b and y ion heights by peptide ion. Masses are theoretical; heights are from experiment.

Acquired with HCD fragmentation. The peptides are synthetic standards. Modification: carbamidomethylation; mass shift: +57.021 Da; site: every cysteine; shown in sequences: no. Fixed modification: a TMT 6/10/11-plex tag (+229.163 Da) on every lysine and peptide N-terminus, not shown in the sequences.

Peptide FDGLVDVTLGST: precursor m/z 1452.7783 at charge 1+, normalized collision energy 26
ion 377.239: 4 [b1]
ion 492.266: 39 [b2]
ion 549.287: 4 [b3]
ion 662.371: 20 [b4]
ion 761.440: 41 [b5]
ion 876.466: 100 [b6]
ion 961.520: 2 [y10]
ion 975.535: 80 [b7]
ion 1076.583: 58 [b8]
ion 1189.667: 63 [b9]
ion 1246.688: 35 [b10]
ion 1333.720: 40 [b11]

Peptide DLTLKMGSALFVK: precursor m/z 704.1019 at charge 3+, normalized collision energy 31
ion 345.197: 27 [b1]
ion 376.276: 64 [y1]
ion 458.281: 14 [b2]
ion 475.344: 41 [y2]
ion 515.339: 45 [b5++]
ion 559.329: 14 [b3]
ion 580.859: 41 [b6++]
ion 609.370: 32 [b7++]
ion 622.413: 59 [y3]
ion 652.886: 50 [b8++]
ion 672.413: 23 [b4]
ion 688.405: 95 [b9++]
ion 719.946: 23 [y9++]
ion 735.497: 36 [y4]
ion 744.947: 100 [b10++]
ion 776.488: 18 [y10++]
ion 806.534: 23 [y5]
ion 818.481: 68 [b11++]
ion 827.012: 27 [y11++]
ion 868.015: 45 [b12++]
ion 883.554: 45 [y12++]
ion 893.566: 14 [y6]
ion 950.587: 27 [y7]
ion 1081.628: 23 [y8]

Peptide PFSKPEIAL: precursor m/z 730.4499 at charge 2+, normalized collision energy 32
ion 203.139: 1 [y2]
ion 316.223: 1 [y3]
ion 327.223: 1 [b1]
ion 459.794: 40 [b4++]
ion 474.291: 10 [b2]
ion 508.321: 2 [b5++]
ion 542.318: 8 [y5]
ion 561.323: 6 [b3]
ion 572.842: 100 [b6++]
ion 629.384: 85 [b7++]
ion 664.903: 83 [b8++]
ion 899.576: 4 [y6]
ion 918.581: 7 [b4]
ion 986.608: 6 [y7]
ion 1133.677: 3 [y8]
ion 1144.677: 1 [b6]

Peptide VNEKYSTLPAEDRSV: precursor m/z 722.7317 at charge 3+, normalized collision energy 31
ion 205.118: 5 [y2]
ion 329.239: 15 [b1]
ion 361.219: 44 [y3]
ion 387.193: 6 [y7++]
ion 443.282: 3 [b2]
ion 465.295: 15 [b4++]
ion 476.246: 42 [y4]
ion 546.826: 15 [b5++]
ion 572.324: 9 [b3]
ion 590.342: 18 [b6++]
ion 640.866: 36 [b7++]
ion 676.326: 2 [y6]
ion 697.408: 100 [b8++]
ion 745.935: 2 [b9++]
ion 773.379: 35 [y7]
ion 781.453: 9 [b10++]
ion 797.936: 9 [y12++]
ion 845.974: 29 [b11++]
ion 862.457: 2 [y13++]
ion 886.463: 5 [y8]
ion 903.488: 23 [b12++]
ion 919.478: 13 [y14++]
ion 987.511: 4 [y9]
ion 1074.543: 5 [y10]
ion 1237.606: 3 [y11]

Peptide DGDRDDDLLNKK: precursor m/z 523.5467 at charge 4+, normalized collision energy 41
ion 337.177: 9 [b4++]
ion 345.197: 22 [b1]
ion 367.270: 10 [y2++]
ion 376.276: 52 [y1]
ion 394.690: 36 [b5++]
ion 402.219: 8 [b2]
ion 424.292: 48 [y3++]
ion 452.204: 79 [b6++]
ion 480.834: 43 [y4++]
ion 509.717: 100 [b7++]
ion 517.246: 45 [b3]
ion 525.647: 15 [y9+++]
ion 566.259: 8 [b8++]
ion 582.997: 28 [y11+++]
ion 594.889: 39 [y6++]
ion 622.801: 8 [b9++]
ion 652.403: 21 [y7++]
ion 679.823: 7 [b10++]
ion 709.916: 11 [y8++]
ion 903.401: 5 [b6]
ion 1018.427: 7 [b7]

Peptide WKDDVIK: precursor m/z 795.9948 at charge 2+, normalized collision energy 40
ion 376.276: 67 [y1]
ion 416.250: 18 [b1]
ion 489.360: 27 [y2]
ion 502.284: 25 [b4++]
ion 551.818: 4 [b5++]
ion 588.428: 39 [y3]
ion 703.455: 33 [y4]
ion 773.507: 16 [b2]
ion 818.482: 15 [y5]
ion 888.534: 43 [b3]
ion 1003.561: 100 [b4]
ion 1102.630: 28 [b5]
ion 1175.740: 9 [y6]
ion 1215.714: 19 [b6]

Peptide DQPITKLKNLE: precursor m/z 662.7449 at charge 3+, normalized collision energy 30
ion 148.060: 3 [y1]
ion 345.197: 100 [b1]
ion 375.187: 1 [y3]
ion 473.256: 47 [b2]
ion 570.308: 4 [b3]
ion 571.353: 32 [b6++]
ion 601.897: 12 [y6++]
ion 627.895: 18 [b7++]
ion 652.421: 15 [y7++]
ion 683.393: 6 [b4]
ion 708.963: 3 [y8++]
ion 732.445: 9 [y4]
ion 757.490: 51 [y9++]
ion 784.440: 3 [b5]
ion 806.524: 4 [b8++]
ion 821.519: 37 [y10++]
ion 845.529: 6 [y5]
ion 1202.787: 1 [y6]
ion 1303.835: 3 [y7]

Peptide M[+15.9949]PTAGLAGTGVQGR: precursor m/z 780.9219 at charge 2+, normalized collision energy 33
ion 175.119: 17 [y1]
ion 232.140: 7 [y2]
ion 360.199: 7 [y3]
ion 377.206: 100 [b1]
ion 516.289: 10 [y5]
ion 575.306: 3 [b3]
ion 592.823: 14 [y13++]
ion 646.343: 7 [b4]
ion 674.358: 14 [y7]
ion 703.365: 3 [b5]
ion 745.395: 21 [y8]
ion 816.449: 7 [b6]
ion 858.479: 7 [y9]
ion 887.486: 3 [b7]
ion 915.501: 21 [y10]
ion 986.538: 21 [y11]
ion 1087.585: 7 [y12]
ion 1184.638: 97 [y13]

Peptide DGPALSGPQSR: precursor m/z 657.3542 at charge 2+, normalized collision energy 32
ion 175.119: 22 [y1]
ion 262.151: 5 [y2]
ion 345.197: 85 [b1]
ion 402.219: 23 [b2]
ion 487.262: 6 [y4]
ion 499.271: 3 [b3]
ion 544.284: 12 [y5]
ion 570.308: 28 [b4]
ion 631.316: 21 [y6]
ion 683.393: 37 [b5]
ion 744.400: 10 [y7]
ion 770.425: 28 [b6]
ion 815.437: 4 [y8]
ion 827.446: 36 [b7]
ion 912.490: 23 [y9]
ion 969.511: 100 [y10]
ion 1052.557: 12 [b9]
ion 1139.589: 11 [b10]